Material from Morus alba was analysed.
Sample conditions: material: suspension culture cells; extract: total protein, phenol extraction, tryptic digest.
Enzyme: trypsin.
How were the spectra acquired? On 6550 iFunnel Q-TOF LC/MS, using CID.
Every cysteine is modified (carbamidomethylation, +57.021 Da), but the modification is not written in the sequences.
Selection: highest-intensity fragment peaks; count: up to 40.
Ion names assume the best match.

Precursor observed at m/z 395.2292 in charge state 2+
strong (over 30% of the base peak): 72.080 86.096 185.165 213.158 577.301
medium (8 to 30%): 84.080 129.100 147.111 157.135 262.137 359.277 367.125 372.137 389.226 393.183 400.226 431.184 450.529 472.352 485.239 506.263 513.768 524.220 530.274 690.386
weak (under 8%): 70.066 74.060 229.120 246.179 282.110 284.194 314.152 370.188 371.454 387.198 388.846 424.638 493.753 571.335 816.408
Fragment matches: y1+ +K = 147.111, y2+ +D = 262.137, y3+ +M = 393.183, y4+ +L = 506.263, y5+ +A = 577.301, y6+ +L = 690.386, b2+ +VL = 213.158, b3+ +A = 284.194, y1-H2O+ = 129.100, a2+ = 185.165, Imm-V = 72.080, Imm-K-NH3 = 84.080, Imm-L/I = 86.096
Candidates, best first: {"VLALMDK": 0.99}
PTMs: none | Theoretical neutral mass: 788.4466 Da | Error: -3.5 ppm | Cleavages seen: 6 of 6 | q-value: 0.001 | Protein: Nuclear pore complex protein (L484_012581, W9QKS5) | Position in protein: 462-468